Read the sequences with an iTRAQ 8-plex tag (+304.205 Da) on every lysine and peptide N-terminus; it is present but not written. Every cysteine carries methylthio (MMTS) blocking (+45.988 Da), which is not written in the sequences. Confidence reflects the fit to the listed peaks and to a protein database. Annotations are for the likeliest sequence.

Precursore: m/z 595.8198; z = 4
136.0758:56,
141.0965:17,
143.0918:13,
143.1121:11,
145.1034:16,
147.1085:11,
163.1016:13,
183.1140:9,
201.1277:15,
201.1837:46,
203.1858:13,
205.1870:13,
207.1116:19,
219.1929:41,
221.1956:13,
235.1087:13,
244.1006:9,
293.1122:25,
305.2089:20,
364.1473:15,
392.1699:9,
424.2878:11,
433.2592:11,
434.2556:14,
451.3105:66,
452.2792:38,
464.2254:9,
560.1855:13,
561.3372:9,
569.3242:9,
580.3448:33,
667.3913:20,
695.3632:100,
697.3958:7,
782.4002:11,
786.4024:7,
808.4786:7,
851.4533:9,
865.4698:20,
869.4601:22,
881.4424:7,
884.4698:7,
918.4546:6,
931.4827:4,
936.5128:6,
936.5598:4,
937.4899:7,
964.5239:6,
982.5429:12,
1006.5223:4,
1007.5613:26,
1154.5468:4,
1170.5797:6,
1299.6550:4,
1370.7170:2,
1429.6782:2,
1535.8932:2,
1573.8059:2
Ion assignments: 695.3632 = b3, 451.3105 = y1, 136.0758 = imm(Y), 452.2792 = b1, 580.3448 = b2, 1007.5613 = b7, 293.1122 = int. YE, 869.4601 = y5, 667.3913 = y3, 865.4698 = b5, 207.1116 = int. AY-CO, 235.1087 = int. AY, 982.5429 = y6, 424.2878 = a1, 851.4533 = y5-H2O, 936.5128 = b6, 964.5239 = y6-H2O, 1299.6550 = b9
Proposed peptide: FQDLGAAYEVLSDSEK
Probability: 0.99
PTMs: only the fixed ones; Monoisotopic mass: 2379.2419 Da; Error: +3.4 ppm; Matched intensity: 53%; Bond coverage: 11 of 15; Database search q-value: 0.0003; Protein: DnaJ homolog subfamily B member 11 (DNAJB11, Q9UBS4); Taxon: Homo sapiens; Order taken from the database: L4-G5, Y8-E9, S12-D13, S14-E15

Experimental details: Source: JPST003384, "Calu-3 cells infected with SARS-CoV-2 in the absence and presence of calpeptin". Sample: Homo sapiens. Conditions of this sample: strain: Calu-3; material: cells. The peptides come from proteins digested with trypsin. The instrument was TripleTOF 5600.